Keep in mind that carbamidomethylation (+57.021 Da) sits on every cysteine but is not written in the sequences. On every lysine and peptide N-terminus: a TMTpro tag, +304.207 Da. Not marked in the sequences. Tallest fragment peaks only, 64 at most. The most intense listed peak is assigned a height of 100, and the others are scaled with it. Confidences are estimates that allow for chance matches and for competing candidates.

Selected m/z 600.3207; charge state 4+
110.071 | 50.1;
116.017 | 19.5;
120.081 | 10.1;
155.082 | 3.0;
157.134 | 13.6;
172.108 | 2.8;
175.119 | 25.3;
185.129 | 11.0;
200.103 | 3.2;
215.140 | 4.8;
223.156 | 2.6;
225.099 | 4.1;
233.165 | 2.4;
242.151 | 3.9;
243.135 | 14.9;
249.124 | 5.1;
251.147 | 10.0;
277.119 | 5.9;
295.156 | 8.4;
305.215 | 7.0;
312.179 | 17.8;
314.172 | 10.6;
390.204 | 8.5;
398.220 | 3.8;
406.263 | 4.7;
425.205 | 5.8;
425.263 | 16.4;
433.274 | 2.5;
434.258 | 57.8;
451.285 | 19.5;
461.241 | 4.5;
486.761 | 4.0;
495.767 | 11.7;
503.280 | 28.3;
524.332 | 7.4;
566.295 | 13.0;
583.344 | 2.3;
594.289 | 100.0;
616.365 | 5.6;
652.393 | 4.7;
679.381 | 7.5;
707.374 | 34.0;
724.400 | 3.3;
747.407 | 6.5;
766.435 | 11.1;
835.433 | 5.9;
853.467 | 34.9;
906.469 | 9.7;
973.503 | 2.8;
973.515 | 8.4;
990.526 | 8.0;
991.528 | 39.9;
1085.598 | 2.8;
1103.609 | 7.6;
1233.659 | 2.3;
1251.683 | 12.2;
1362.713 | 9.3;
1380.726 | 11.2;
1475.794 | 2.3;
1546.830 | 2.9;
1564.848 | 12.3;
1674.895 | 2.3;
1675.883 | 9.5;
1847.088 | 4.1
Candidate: ECLQALEFLHSNQVIHR (secure, 99%)
Mods: only the fixed ones
Precursor error: -0.5 ppm
Explained intensity: 72%
Bond coverage: 14 of 16
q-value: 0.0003
Protein match: Serine/threonine-protein kinase PAK 1 (Pak1, P35465)
Taxon: Rattus norvegicus
Precursor neutral mass: 2397.254 Da
Stretches of unproven order: L6-F8
Assignments: 110.071 -> imm(H); 120.081 -> imm(F); 157.134 -> internal AL-CO; 172.108 -> internal QA-CO; 175.119 -> y1; 185.129 -> internal AL; 200.103 -> internal QA; 215.140 -> internal LE-CO; 225.099 -> internal HS; 242.151 -> internal LQ; 243.135 -> internal LE; 249.124 -> internal EF-CO; 277.119 -> internal EF; 295.156 -> y2-NH3; 305.215 -> intact tag; 312.179 -> y2; 314.172 -> internal ALE; 390.204 -> internal LEF; 398.220 -> internal FLH; 406.263 -> a1; 425.263 -> y3; 434.258 -> b1; 461.241 -> internal ALEF; 486.761 -> y8-H2O^2+; 495.767 -> y8^2+; 524.332 -> y4; 566.295 -> a2; 594.289 -> b2; 652.393 -> y5; 679.381 -> a3; 707.374 -> b3; 766.435 -> y6; 835.433 -> b4; 853.467 -> y7; 906.469 -> b5; 973.503 -> y8-NH3; 990.526 -> y8; 1085.598 -> y9-H2O; 1103.609 -> y9; 1233.659 -> y10-NH3; 1546.830 -> y13-NH3

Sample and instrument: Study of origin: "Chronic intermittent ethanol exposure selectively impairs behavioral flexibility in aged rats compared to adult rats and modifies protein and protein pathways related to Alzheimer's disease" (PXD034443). The sample comes from Rattus norvegicus. Proteins were cut into peptides with trypsin. Recorded on Q Exactive HF.